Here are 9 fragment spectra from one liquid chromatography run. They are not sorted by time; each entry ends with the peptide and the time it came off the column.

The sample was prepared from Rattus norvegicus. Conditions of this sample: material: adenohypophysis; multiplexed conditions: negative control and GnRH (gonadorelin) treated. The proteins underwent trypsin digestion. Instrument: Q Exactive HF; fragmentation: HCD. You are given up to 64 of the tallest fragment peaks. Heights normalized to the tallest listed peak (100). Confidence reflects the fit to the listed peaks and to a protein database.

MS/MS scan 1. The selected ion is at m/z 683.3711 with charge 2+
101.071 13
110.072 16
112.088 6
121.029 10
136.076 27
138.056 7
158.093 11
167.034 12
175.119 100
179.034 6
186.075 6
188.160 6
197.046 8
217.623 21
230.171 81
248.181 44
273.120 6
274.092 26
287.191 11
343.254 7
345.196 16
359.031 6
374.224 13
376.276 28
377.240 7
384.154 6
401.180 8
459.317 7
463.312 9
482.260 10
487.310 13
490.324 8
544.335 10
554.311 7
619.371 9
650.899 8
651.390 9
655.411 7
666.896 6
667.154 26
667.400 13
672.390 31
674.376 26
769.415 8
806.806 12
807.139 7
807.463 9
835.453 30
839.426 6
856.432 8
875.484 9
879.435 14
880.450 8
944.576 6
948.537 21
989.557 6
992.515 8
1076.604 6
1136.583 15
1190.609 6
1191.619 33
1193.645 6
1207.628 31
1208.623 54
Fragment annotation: 175.119: y1; 879.435: y7; 992.515: y8; 287.191: b1; 374.224: b2; 487.310: b3; 544.335: b4; 672.390: b5; 835.453: b6; 948.537: b7; 1076.604: b8; 1191.619: b9; 158.093: y1-NH3; 273.120: y2-NH3; 401.180: y3-NH3; 459.317: a3; 807.463: a6; 674.376: prec-H2O++; 101.071: Q immonium; 112.088: R-NH3 immonium; 136.076: Y immonium; 230.171: tag ion
Putative peptide: (+229.16)-GSIGQYIQDR
Estimated confidence: 99%
Lower-ranked matches: none in contention
Eluted at 30.6 min

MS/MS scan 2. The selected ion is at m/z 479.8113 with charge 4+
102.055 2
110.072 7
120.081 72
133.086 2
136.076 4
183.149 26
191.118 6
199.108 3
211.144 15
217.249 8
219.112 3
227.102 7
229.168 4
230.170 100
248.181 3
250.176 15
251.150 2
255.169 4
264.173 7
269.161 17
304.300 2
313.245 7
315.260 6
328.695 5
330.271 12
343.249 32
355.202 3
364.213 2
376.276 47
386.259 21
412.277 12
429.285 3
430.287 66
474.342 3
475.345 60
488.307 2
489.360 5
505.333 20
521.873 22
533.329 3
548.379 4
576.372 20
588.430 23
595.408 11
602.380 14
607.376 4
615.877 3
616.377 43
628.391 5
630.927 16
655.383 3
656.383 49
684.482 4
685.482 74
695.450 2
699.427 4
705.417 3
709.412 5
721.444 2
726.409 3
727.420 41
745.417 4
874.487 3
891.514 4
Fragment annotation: 376.276: y1; 475.345: y2; 588.430: y3; 685.482: y4; 521.873: y5++; 595.408: y6++; 630.927: y7++; 695.450: y8++; 430.287: b2; 656.383: b4; 727.420: b5; 874.487: b6; 616.377: b7++; 721.444: b9++; 412.277: b2-H2O; 709.412: b5-H2O; 607.376: b7-H2O++; 315.260: a1; 628.391: a4; 699.427: a5; 183.149: PL-CO internal; 191.118: AF-CO internal; 199.108: PE-CO internal; 211.144: PL internal; 219.112: AF internal; 227.102: PE internal; 505.333: FK(+229.16) internal; 576.372: AFK(+229.16) internal; 705.417: EAFK(+229.16) internal; 102.055: E immonium; 120.081: F immonium; 230.170: tag ion
Putative peptide: (+229.16)-ISPEAFK(+229.16)PLVK(+229.16)
Estimated confidence: 99%
Lower-ranked matches: none in contention
Eluted at 46.2 min

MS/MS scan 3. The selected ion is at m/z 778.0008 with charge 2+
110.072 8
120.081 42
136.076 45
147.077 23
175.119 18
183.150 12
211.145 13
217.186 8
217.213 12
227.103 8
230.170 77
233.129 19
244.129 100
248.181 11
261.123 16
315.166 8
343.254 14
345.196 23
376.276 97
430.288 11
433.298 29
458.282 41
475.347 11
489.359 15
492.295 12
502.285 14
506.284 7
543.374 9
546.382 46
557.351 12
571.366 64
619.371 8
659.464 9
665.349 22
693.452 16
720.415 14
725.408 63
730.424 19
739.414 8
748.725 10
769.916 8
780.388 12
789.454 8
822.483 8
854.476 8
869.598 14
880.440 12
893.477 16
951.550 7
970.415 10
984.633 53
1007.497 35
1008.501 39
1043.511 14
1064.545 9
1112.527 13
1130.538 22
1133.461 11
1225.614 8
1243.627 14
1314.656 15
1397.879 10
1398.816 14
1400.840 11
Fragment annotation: 376.276: y1; 475.347: y2; 984.633: y7; 345.196: b1; 458.282: b2; 571.366: b3; 854.476: b6; 430.288: a2; 543.374: a3; 230.170: tag ion
Putative peptide: (+229.16)-DILPGELLVK(+229.16)
Estimated confidence: 99%
Lower-ranked matches: none in contention
Eluted at 49.1 min

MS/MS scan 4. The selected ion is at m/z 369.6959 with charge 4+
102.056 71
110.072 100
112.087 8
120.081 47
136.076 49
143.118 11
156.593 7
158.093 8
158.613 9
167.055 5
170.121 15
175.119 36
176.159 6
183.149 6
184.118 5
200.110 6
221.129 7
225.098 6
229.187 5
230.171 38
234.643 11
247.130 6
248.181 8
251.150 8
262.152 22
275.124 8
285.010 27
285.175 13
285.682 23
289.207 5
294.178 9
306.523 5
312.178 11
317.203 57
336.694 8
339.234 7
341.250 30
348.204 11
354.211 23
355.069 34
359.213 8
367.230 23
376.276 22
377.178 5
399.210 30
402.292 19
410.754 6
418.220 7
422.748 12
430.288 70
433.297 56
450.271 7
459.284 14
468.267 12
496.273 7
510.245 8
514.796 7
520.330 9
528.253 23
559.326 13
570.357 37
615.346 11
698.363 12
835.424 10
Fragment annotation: 175.119: y1; 312.178: y2; 156.593: y2++; 399.210: y3; 200.110: y3++; 528.253: y4; 698.363: y6; 367.230: b1; 184.118: b1++; 234.643: b2++; 615.346: b3; 835.424: b5; 418.220: b5++; 158.093: y1-NH3; 510.245: y4-H2O; 450.271: b2-H2O; 339.234: a1; 102.056: E immonium; 110.072: H immonium; 112.087: R-NH3 immonium; 120.081: F immonium; 136.076: Y immonium; 230.171: tag ion
Putative peptide: (+229.16)-HTFYGIESHR
Estimated confidence: 99%
Lower-ranked matches: none in contention
Eluted at 18.1 min

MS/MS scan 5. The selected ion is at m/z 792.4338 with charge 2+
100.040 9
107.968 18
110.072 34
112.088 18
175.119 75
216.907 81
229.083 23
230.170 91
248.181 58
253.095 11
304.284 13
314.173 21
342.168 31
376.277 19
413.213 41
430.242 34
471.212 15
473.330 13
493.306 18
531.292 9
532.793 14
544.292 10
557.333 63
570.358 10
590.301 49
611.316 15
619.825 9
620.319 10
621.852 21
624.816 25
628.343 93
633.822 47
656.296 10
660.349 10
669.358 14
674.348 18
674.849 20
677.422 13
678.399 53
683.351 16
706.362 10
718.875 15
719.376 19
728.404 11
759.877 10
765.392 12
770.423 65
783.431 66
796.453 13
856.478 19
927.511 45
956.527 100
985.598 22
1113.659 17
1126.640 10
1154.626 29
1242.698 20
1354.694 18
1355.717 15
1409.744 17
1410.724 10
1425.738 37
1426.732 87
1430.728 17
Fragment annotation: 175.119: y1; 430.242: y4; 531.292: y5; 628.343: y6; 985.598: y7; 493.306: y7++; 1113.659: y8; 557.333: y8++; 1242.698: y9; 621.852: y9++; 678.399: y10++; 100.040: b1; 229.083: b2; 342.168: b3; 471.212: b4; 956.527: b6; 1154.626: b8; 1409.744: b11; 413.213: y4-NH3; 611.316: y6-NH3; 314.173: a3; 1126.640: a8; 783.431: prec-H2O++; 112.088: R-NH3 immonium; 230.170: tag ion
Putative peptide: (+42.01)-GEIEQK(+229.16)PTPASR
Estimated confidence: 99%
Lower-ranked matches: none in contention
Eluted at 20.8 min

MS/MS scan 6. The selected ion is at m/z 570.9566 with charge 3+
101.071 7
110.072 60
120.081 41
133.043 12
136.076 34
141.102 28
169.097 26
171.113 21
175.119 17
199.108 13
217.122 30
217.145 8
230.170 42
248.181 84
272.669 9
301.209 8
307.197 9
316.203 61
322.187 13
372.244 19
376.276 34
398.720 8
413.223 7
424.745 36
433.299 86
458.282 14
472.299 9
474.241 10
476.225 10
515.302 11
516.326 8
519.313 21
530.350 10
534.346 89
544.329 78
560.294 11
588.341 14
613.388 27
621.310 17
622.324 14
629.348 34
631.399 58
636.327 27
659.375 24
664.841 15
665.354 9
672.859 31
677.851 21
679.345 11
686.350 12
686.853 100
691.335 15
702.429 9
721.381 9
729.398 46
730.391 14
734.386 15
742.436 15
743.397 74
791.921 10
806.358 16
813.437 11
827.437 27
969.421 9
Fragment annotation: 175.119: y1; 413.223: y3; 560.294: y4; 691.335: y5; 806.358: y6; 969.421: y7; 458.282: b2; 515.302: b3; 629.348: b4; 742.436: b5; 110.072: H immonium; 120.081: F immonium; 136.076: Y immonium; 230.170: tag ion
Putative peptide: (+229.16)-EVGNLYDMFHTR
Estimated confidence: 99%
Lower-ranked matches: none in contention
Eluted at 45.1 min

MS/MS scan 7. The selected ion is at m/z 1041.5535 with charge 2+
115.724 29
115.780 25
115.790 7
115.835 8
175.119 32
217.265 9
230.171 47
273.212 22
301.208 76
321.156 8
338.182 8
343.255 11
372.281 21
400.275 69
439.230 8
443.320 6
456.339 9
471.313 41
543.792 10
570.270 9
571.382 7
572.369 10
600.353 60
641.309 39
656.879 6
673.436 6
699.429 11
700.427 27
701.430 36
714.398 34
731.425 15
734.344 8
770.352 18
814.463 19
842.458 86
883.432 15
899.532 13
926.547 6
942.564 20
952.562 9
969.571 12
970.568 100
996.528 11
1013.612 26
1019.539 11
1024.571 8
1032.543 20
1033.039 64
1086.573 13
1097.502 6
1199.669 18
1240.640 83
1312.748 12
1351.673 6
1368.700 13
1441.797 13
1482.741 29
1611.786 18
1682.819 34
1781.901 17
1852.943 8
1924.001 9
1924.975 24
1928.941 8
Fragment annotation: 175.119: y1; 338.182: y2; 439.230: y3; 570.270: y4; 641.309: y5; 770.352: y6; 883.432: y7; 996.528: y8; 1240.640: y10; 1368.700: y11; 1482.741: y12; 1611.786: y13; 1682.819: y14; 1781.901: y15; 301.208: b1; 400.275: b2; 471.313: b3; 600.353: b4; 714.398: b5; 842.458: b6; 1086.573: b8; 1199.669: b9; 1312.748: b10; 1441.797: b11; 321.156: y2-NH3; 1351.673: y11-NH3; 273.212: a1; 372.281: a2; 443.320: a3; 814.463: a6; 1032.543: prec-H2O++; 1033.039: prec-NH3++; 230.171: tag ion
Putative peptide: (+229.16)-AVAENQPFLIEAMTYR
Estimated confidence: 99%
Lower-ranked matches: none in contention
Eluted at 48.8 min

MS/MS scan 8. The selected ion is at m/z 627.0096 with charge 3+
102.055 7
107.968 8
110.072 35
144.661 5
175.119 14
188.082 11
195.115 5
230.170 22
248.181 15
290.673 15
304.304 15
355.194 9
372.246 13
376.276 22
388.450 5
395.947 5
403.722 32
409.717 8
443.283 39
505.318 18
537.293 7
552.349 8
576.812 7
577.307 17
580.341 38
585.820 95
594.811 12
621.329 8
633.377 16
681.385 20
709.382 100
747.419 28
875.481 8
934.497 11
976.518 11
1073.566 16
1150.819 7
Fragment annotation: 376.276: y1; 505.318: y2; 633.377: y3; 747.419: y4; 875.481: y5; 976.518: y6; 537.293: y7++; 585.820: y8++; 372.246: b2; 443.283: b3; 580.341: b4; 290.673: b4++; 709.382: b5; 355.194: b5++; 403.722: b6++; 576.812: y8-H2O++; 577.307: y8-NH3++; 552.349: a4; 681.385: a5; 621.329: prec-NH3+++; 102.055: E immonium; 110.072: H immonium; 230.170: tag ion
Putative peptide: (+229.16)-AAAHEPPTQNQEK(+229.16)
Estimated confidence: 99%
Lower-ranked matches: none in contention
Eluted at 12.0 min

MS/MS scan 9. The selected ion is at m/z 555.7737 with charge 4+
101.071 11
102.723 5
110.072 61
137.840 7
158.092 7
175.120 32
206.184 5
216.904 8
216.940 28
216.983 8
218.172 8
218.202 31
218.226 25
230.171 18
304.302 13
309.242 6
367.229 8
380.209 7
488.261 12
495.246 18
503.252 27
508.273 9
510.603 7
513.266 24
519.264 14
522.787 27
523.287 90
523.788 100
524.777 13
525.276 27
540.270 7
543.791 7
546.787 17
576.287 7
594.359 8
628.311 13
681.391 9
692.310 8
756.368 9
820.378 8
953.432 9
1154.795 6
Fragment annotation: 175.120: y1; 488.261: y4; 692.310: y6; 820.378: y7; 628.311: y11++; 367.229: b1; 594.359: b3; 681.391: b4; 540.270: b7++; 158.092: y1-NH3; 756.368: b11-NH3++; 101.071: Q immonium; 110.072: H immonium; 230.171: tag ion
Putative peptide: (+229.16)-HLNSHM(+15.99)NALHQGM(+15.99)QANR
Estimated confidence: 99%
Lower-ranked matches: none in contention
Eluted at 7.9 min